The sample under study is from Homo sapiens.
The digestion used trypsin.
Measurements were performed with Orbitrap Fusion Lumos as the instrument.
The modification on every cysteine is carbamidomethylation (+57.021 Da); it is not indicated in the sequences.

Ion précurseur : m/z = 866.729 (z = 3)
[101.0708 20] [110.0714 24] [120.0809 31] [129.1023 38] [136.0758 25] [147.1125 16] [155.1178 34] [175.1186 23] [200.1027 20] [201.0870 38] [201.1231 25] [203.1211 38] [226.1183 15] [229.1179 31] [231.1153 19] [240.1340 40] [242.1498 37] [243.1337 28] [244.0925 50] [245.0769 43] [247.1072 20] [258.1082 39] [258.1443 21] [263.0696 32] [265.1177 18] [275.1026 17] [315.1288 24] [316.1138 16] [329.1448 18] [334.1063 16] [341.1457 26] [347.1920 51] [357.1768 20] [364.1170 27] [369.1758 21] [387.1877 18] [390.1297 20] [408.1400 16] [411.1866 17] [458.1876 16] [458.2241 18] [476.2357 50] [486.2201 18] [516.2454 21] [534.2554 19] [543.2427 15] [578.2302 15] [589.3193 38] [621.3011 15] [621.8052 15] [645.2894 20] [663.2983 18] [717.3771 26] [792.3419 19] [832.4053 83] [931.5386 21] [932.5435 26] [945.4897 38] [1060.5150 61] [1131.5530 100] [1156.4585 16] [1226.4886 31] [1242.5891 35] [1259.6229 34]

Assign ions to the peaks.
[(147.1125, "y1"), (347.1920, "y3"), (476.2357, "y4"), (589.3193, "y5"), (717.3771, "y6"), (832.4053, "y7"), (945.4897, "y8"), (1060.5150, "y9"), (1131.5530, "y10"), (1259.6229, "y11"), (258.1443, "b2"), (387.1877, "b3"), (534.2554, "b4"), (663.2983, "b5"), (792.3419, "b6"), (578.2302, "b9++"), (1226.4886, "b10"), (129.1023, "y1-H2O"), (458.2241, "y4-H2O"), (1242.5891, "y11-NH3"), (621.3011, "y11-H2O++"), (240.1340, "b2-H2O"), (369.1758, "b3-H2O"), (516.2454, "b4-H2O"), (645.2894, "b5-H2O"), (200.1027, "int. QA"), (201.0870, "int. EA"), (201.1231, "int. DI-CO"), (229.1179, "int. DI"), (242.1498, "int. LQ"), (243.1337, "int. LE"), (244.0925, "int. DQ"), (263.0696, "int. M[Oxidation]D"), (315.1288, "int. QAD"), (334.1063, "int. M[Oxidation]DA"), (357.1768, "int. IDQ"), (364.1170, "int. TM[Oxidation]D"), (486.2201, "int. DQLE"), (101.0708, "imm(Q)"), (120.0809, "imm(F)"), (621.8052, "y11-H2O++ isotope")]

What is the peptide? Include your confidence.
- EKEFEETM[Oxidation]DALQADIDQLEAEK (99%)